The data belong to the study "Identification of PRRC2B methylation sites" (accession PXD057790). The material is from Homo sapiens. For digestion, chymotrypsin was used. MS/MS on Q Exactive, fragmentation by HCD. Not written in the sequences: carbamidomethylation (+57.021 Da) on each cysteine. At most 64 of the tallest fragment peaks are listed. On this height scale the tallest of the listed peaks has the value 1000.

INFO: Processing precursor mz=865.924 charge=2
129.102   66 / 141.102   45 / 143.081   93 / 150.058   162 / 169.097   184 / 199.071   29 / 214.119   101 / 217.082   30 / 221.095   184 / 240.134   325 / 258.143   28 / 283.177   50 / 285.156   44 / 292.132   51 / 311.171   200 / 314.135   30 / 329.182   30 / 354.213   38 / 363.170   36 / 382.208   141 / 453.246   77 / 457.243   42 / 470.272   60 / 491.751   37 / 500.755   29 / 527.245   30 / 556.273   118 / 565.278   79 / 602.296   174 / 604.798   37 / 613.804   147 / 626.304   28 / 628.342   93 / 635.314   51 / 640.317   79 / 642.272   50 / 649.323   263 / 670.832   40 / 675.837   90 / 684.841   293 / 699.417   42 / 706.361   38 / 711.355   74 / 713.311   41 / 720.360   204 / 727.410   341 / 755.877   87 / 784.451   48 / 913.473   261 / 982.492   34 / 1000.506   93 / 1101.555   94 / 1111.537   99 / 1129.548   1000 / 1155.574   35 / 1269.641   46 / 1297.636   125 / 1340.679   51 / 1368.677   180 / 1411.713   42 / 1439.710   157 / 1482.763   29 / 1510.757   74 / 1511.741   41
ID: RALESAVGESEPAAAAAM (almost certain)
Modified residues: none
Chemical formula: C71H119N21O27S
Theoretical neutral mass: 1729.8305 Da
Source protein: Paraspeckle component 1 (PSPC1, Q8WXF1)
Protein positions: 20-37
Cleavage: one end was not made by the enzyme
Residues whose order the peaks leave open: R1-E4, S5-A6, G8-E9
Peak labels:
- 141.102: internal PA-CO
- 143.081: internal AA
- 150.058: y(1)+
- 169.097: internal PA
- 199.071: internal ES-H2O
- 214.119: internal AAA
- 217.082: internal ES
- 221.095: y(2)+
- 240.134: internal PAA
- 258.143: internal SAV
- 285.156: internal AAAA
- 292.132: y(3)+
- 311.171: internal PAAA
- 314.135: internal SEP
- 363.170: y(4)+
- 382.208: internal PAAAA
- 453.246: b(4)-NH3+
- 457.243: b(9)++
- 470.272: b(4)+
- 491.751: b(10)-H2O++
- 500.755: b(10)++
- 556.273: b(11)-H2O++
- 565.278: b(11)++
- 602.296: y(7)+
- 604.798: b(12)-H2O++
- 613.804: b(12)++
- 628.342: b(6)+
- 640.317: b(13)-H2O++
- 649.323: b(13)++
- 675.837: b(14)-H2O++
- 684.841: b(14)++
- 699.417: a(7)+
- 711.355: b(15)-H2O++
- 720.360: b(15)++
- 727.410: b(7)+
- 755.877: b(16)++
- 913.473: b(9)+
- 982.492: b(10)-H2O+
- 1000.506: b(10)+
- 1101.555: a(11)+
- 1111.537: b(11)-H2O+
- 1129.548: b(11)+
- 1269.641: a(13)+
- 1297.636: b(13)+
- 1340.679: a(14)+
- 1368.677: b(14)+
- 1411.713: a(15)+
- 1439.710: b(15)+
- 1482.763: a(16)+
- 1510.757: b(16)+